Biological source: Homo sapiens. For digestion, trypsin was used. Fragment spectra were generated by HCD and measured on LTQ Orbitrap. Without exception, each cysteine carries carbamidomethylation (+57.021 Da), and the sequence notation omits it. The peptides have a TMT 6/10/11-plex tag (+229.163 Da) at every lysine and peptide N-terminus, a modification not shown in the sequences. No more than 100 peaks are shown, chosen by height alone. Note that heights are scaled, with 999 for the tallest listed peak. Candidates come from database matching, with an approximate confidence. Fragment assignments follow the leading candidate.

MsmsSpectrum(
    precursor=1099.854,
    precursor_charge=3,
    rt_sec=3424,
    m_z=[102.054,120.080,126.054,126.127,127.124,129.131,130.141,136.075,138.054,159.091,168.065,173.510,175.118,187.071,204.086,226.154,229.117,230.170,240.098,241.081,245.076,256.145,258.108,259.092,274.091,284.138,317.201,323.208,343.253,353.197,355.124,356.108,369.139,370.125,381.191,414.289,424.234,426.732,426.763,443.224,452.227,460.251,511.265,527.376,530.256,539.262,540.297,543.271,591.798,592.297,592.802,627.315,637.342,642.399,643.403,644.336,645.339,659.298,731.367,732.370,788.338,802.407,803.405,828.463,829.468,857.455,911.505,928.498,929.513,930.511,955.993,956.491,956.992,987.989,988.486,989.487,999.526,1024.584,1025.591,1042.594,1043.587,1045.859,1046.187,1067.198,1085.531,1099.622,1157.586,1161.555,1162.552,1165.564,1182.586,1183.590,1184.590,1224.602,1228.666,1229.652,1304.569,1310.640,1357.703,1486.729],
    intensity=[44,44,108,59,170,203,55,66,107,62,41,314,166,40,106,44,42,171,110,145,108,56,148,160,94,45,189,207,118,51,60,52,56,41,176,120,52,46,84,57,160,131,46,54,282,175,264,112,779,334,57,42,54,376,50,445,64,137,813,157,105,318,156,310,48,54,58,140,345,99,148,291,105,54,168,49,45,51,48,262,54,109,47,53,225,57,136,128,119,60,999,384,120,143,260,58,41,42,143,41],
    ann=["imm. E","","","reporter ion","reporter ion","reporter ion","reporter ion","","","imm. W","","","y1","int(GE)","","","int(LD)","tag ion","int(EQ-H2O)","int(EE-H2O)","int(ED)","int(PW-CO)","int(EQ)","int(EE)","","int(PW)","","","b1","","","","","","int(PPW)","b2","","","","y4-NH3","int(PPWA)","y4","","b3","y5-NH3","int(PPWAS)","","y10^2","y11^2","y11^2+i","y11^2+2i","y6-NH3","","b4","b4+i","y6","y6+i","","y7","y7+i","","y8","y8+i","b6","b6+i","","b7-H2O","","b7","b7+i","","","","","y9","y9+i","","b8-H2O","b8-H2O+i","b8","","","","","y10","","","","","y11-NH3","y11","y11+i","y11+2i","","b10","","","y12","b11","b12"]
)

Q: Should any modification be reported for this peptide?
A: No modifications to list.

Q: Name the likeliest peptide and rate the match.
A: LALDGETLGEEEQEDEQPPWASPSPTSR (99%)